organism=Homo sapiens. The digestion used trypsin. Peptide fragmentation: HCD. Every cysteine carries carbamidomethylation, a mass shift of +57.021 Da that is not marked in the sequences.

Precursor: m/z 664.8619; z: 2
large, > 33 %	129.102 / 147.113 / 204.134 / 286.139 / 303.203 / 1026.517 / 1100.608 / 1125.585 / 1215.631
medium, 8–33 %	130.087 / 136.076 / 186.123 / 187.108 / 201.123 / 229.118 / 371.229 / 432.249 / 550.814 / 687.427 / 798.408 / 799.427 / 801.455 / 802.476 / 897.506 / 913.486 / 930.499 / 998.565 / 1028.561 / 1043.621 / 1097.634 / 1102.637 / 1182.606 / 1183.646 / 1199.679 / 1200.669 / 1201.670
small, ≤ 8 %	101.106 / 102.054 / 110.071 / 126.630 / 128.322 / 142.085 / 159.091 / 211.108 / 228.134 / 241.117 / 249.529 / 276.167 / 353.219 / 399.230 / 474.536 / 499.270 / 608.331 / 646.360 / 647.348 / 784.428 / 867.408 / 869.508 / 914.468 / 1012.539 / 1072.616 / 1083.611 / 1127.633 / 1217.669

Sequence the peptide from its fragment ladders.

Converting the precursor at m/z 664.8619 (2+) to neutral mass gives 1327.709 Da.

y ions read from the C-terminal end; the starting point is water plus a proton (19.018):
y1 147.113: +128.095 = K
y2 204.134: +57.021 = G
y3 303.203: +99.069 = V
y4 432.249: +129.046 = E
y? 801.455: +369.206 = a gap of unknown composition
y? 930.499: +129.044 = E
y? 1100.608: +170.109 = perhaps A + V, or G + L/I (order unknown)
y? 1215.631: +115.023 = tentatively D
MH+ - last y ion: 113.09 = L/I

b fragments, read from the N-terminus, starting with one proton (1.007):
b2 229.118: +228.111 = perhaps D + L/I, or E + V, or M + P (order unknown)
b3 286.139: +57.021 = G
b4 399.230: +113.091 = L/I
b? 798.408: +399.178 = a gap of unknown composition
b? 1026.517: +228.109 = perhaps D + L/I, or E + V, or M + P (order unknown)
b? 1125.585: +99.068 = V
b? 1182.606: +57.021 = G
The last b ion falls 128.10 short of MH+ minus water, which corresponds to K

b 798.408 plus y 801.455 differs from the neutral mass plus two protons by 270.14 = perhaps N + R (order unknown)
b 798.408 plus y 432.249 differs from the neutral mass plus two protons by 99.07 = V

Reading, N- to C-terminus: L[115.023]GLE[270.14]VEVGK (unresolved stretches are given as masses). Read L as L or I.

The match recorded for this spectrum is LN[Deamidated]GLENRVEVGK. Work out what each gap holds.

- N[Deamidated]: calculated 115.027, observed 115.023
- NR: calculated 270.144, observed 270.14
Calculated mass 1327.710 Da; observed 1327.709 Da.

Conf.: 99%
Fragment ions: 204.134 -> y(2)+, 1026.517 -> b(9)+, 147.113 -> y(1)+, 1215.631 -> y(11)+, 1100.608 -> y(10)+, 1125.585 -> b(10)+, 129.102 -> y(1)-H2O+, 303.203 -> y(3)+, 286.139 -> b(3)+, 930.499 -> y(8)+, 229.118 -> b(2)+, 1182.606 -> b(11)+, 201.123 -> a(2)+, 801.455 -> y(7)+, 798.408 -> b(7)+, 186.123 -> y(2)-H2O+, 130.087 -> y(1)-NH3+, 550.814 -> y(10)++, 187.108 -> y(2)-NH3+, 913.486 -> y(8)-NH3+, 432.249 -> y(4)+, 371.229 -> a(4)+, 102.054 -> imm. E, 399.230 -> b(4)+, 211.108 -> b(2)-H2O+, 101.106 -> imm. K, 784.428 -> y(7)-NH3+